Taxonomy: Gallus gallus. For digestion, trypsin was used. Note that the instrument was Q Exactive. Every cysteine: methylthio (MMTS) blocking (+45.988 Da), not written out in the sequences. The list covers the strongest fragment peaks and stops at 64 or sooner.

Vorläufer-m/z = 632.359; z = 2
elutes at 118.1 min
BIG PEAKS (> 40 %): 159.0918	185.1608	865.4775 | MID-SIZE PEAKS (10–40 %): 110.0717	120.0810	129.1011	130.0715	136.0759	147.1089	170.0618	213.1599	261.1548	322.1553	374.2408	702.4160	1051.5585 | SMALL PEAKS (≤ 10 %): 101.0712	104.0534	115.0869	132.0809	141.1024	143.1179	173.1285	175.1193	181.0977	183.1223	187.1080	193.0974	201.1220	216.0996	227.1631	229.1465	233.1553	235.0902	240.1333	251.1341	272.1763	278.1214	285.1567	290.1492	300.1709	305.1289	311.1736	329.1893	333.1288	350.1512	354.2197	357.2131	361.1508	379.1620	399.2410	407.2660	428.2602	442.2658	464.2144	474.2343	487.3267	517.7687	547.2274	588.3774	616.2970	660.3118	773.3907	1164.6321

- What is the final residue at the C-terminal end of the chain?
  Lysine, written K.

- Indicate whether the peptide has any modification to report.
  The answer is no.

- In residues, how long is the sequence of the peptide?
  A total of 10 residues.

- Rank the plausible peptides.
  VLWYNTILNK (confident, 99%)

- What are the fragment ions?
  y1-H2O	129.1011
Y immonium	136.0759
W immonium	159.0918
b2	213.1599
int NT	216.0996
y2	261.1548
int LW-CO	272.1763
int LW	300.1709
int WY-CO	322.1553
int WY	350.1512
y3-NH3	357.2131
int YNT-H2O	361.1508
y3	374.2408
int YNT	379.1620
b3	399.2410
int NTIL	442.2658
y4	487.3267
y8-NH3 2+	517.7687
y5	588.3774
y6	702.4160
y7	865.4775
y8	1051.5585
y9	1164.6321

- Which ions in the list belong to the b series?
  b2 and b3.

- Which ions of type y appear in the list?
  y2, y3, y4, y5, y6, y7, y8 and y9.

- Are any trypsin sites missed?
  There are none.

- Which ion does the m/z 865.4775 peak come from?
  m/z 865.4775, ion y7, the last 7 residues (YNTILNK), charge 1+.